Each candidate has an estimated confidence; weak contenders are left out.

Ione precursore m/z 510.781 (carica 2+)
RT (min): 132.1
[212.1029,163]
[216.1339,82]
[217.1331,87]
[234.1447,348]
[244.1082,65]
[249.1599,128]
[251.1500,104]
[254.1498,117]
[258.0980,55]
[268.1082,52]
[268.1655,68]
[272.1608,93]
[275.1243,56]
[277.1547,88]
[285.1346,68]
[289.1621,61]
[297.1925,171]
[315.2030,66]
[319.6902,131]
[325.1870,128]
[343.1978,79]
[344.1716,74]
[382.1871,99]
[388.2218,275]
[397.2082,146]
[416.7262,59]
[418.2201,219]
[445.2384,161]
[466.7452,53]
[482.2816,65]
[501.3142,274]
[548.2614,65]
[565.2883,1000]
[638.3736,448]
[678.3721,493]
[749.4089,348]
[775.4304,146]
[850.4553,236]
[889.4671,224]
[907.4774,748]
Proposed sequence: IGTAIFGWR (90%)
Modified residues: none
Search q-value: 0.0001
Organism: Chlorobaculum tepidum
Measured neutral mass: 1019.547 Da
Order taken from the database: G7-R9
Fragment ions: {"int(GW)": 244.11, "b3-H2O": 254.15, "b3": 272.16, "a4": 315.20, "b4-H2O": 325.19, "b4": 343.20, "y2-NH3": 344.17, "y7-H2O^2": 416.73, "y3": 418.22, "y8-H2O^2": 445.24, "y4-NH3": 548.26, "y4": 565.29, "y5": 678.37, "y6": 749.41, "y7": 850.46, "y8-H2O": 889.47, "y8": 907.48}

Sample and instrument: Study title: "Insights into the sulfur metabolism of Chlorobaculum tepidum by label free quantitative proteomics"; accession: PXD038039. Sample: Chlorobaculum tepidum TLS. Protease used: trypsin. The data were collected using HCD fragmentation.